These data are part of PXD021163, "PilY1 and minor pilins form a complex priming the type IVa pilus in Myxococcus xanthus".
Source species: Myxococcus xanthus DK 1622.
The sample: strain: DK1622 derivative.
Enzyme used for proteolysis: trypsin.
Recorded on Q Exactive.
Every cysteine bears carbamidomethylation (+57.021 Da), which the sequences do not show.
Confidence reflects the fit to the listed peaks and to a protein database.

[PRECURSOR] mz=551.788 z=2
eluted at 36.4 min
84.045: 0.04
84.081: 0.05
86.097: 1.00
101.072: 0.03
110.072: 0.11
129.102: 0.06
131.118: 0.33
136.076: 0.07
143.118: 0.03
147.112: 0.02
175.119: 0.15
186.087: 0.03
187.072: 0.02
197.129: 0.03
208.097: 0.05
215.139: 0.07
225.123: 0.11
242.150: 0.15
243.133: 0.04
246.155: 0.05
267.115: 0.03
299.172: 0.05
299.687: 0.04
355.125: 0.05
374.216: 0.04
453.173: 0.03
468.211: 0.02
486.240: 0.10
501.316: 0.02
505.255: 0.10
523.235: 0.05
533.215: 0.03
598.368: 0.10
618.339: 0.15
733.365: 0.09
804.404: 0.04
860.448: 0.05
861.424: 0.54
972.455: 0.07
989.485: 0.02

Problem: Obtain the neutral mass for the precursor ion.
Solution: In daltons, 1101.561, from (m/z − 1.00728) × 2.

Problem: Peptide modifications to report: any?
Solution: No, none.

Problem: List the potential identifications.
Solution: LQGADLMQAR, 0.99

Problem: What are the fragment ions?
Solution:
immonium L/I	86.10
y8	861.42
y5	618.34
b2	242.15
y1	175.12
b2-NH3	225.12
y9-H2O^2+	486.24
y4	505.26
y6	733.37
y9-NH3	972.46
b3	299.17
y2	246.16
y3	374.22
y7	804.40
immonium Q-NH3	84.05
immonium Q	101.07
int QG	186.09
int AD	187.07
b5-NH3	468.21
y9	989.49

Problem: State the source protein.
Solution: Acyl-CoA dehydrogenase (MXAN_0422, Q1DF80), residues 327 to 336.

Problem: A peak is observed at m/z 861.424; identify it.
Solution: Ion y8 is the peak at m/z 861.424: the last 8 residues (GADLMQAR), charge 1+.